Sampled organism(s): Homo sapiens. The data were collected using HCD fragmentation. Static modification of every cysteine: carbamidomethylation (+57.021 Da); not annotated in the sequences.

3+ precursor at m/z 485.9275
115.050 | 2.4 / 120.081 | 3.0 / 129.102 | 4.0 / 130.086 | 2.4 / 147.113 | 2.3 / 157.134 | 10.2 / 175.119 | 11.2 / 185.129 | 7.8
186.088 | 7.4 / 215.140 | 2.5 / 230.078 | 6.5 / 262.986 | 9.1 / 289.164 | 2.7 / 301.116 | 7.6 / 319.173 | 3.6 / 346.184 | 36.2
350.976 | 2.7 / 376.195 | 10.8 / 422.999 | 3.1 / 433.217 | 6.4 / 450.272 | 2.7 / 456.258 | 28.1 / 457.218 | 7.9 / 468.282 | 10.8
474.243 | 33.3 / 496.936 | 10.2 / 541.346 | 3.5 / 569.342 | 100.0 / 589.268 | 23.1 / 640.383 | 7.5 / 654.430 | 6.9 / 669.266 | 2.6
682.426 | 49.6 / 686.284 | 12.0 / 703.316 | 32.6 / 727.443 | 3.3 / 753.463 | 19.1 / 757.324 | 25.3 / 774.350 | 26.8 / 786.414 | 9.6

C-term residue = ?
The residue is arginine (R).

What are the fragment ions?
y1+ +R = 175.12 | y2+ +N = 289.16 | y3+ +G = 346.18 | y4+ +Q = 474.24 | y5+ +D = 589.27 | y6+ +N = 703.32 | y7+ +A = 774.35 | b6+ = 682.43 | b7+ +A = 753.46 | y4-NH3+ = 457.22 | y6-NH3+ = 686.28 | y7-NH3+ = 757.32 | int IA-CO = 157.13 | int IA = 185.13 | int AN = 186.09 | int ND = 230.08 | int AND = 301.12

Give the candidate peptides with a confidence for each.
(ac)-GKVEIIANDQGNR
Confidence: fairly confident

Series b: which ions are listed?
b6 and b7.

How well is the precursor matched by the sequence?
The error is +8.9 ppm, given a calculated m/z of 485.9232.

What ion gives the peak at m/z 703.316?
m/z 703.316 is assigned as y6+, that is, the last 6 residues (NDQGNR), charge 1+.